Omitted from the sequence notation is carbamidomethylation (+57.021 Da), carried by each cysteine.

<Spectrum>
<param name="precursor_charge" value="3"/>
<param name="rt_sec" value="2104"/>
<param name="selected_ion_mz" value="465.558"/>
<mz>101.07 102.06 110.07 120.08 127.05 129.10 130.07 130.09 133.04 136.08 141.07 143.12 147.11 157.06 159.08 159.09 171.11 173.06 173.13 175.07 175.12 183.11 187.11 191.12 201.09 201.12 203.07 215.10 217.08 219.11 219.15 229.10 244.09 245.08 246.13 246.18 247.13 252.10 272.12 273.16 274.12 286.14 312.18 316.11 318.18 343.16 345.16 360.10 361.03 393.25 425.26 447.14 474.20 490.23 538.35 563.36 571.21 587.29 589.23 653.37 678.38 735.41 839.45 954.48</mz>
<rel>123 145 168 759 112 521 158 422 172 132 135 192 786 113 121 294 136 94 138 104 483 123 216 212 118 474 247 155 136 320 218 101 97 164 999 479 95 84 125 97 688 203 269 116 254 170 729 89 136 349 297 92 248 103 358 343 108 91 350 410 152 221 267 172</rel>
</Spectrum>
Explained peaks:
imm(E): 102.06
imm(F): 120.08
y1-H2O: 129.10
y1-NH3: 130.09
a1: 133.04
internal-VA-CO: 143.12
y1: 147.11
internal-VA: 171.11
internal-GD: 173.06
internal-DV-CO: 187.11
internal-AF-CO: 191.12
internal-AE: 201.09
internal-DV: 215.10
internal-EN[Deamidated]-CO: 217.08
internal-AF: 219.11
internal-N[Deamidated]AG: 244.09
internal-EN[Deamidated]: 245.08
a2: 246.13
y2: 246.18
internal-GDV: 272.12
b2: 274.12
internal-DVA: 286.14
internal-AEN[Deamidated]: 316.11
internal-VAF: 318.18
internal-AGDV: 343.16
b3: 345.16
y3: 393.25
b4: 474.20
y5: 563.36
b5-H2O: 571.21
b5: 589.23
y6: 678.38
y7: 735.41
Peptide: CLAEN[Deamidated]AGDVAFVK [0.99]
Calculated mass: 1393.6548 Da | Cleavages seen: 10 of 12 | Taxon: Homo sapiens | Observed mass: 1393.652 Da | Order not shown by the fragments: C1-L2, V9-A10

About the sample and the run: Sampled organism(s): Homo sapiens. Sample conditions: material: ejaculated spermatozoa. Cleavage enzyme: trypsin. Ion dissociation was performed by HCD.